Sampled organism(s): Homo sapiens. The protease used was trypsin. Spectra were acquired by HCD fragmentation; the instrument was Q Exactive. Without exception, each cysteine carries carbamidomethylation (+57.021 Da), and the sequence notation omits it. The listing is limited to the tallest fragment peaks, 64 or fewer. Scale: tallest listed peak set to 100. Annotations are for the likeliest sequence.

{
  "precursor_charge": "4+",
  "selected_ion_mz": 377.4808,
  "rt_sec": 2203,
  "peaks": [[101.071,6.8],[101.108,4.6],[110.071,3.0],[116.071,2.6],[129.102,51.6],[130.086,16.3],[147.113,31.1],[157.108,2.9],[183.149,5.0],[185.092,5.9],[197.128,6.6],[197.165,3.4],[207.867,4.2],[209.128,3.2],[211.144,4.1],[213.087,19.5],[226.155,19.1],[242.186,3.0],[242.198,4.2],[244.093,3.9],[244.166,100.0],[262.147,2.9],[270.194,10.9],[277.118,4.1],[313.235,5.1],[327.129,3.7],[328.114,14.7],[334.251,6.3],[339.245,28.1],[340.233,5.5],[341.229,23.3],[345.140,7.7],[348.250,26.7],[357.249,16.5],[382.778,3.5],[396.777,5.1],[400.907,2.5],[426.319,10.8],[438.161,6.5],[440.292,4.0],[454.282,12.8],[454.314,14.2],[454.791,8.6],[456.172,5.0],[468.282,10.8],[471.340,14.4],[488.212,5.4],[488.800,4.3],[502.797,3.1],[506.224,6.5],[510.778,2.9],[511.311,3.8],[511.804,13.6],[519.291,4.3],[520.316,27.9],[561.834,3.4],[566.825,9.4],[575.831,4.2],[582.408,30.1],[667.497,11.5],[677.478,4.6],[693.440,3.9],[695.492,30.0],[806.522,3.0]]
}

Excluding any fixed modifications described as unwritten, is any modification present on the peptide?
No modifications to list.

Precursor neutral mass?
It comes to 1505.894 Da, via (m/z − 1.00728) × 4.

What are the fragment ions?
y1 = 147.113, y2 = 244.166, y3 = 357.249, b2 = 270.194, b3 = 341.229, b4 = 454.314, b5 = 582.408, b6 = 695.492, b6++ = 348.250, b7++ = 396.777, b9++ = 511.804, b10++ = 575.831, y1-H2O = 129.102, y1-NH3 = 130.086, y2-H2O = 226.155, y4-NH3 = 468.282, b6-H2O = 677.478, b6-H2O++ = 339.245, b9-H2O++ = 502.797, b10-H2O++ = 566.825, a2 = 242.198, a3 = 313.235, a4 = 426.319, a6 = 667.497, internal LP-CO = 183.149, internal PD-CO = 185.092, internal LP = 211.144, internal PD = 213.087, internal IK = 242.186, internal DQ = 244.093, internal PDD = 328.114, internal PDDQ = 456.172, immonium Q = 101.071, immonium K = 101.108

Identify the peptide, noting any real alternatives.
RLAIKLPDDQIPK
Match confidence: almost certain, 99%
Other possibilities: -

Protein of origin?
ATP-dependent 6-phosphofructokinase, platelet type (PFKP, Q01813), residues 396 to 408.

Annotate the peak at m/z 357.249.
m/z 357.249, ion y3, the last 3 residues (IPK), charge 1+.

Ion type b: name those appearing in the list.
b2, b3, b4, b5, b6, b7, b9 and b10.

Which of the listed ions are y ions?
y1, y2 and y3.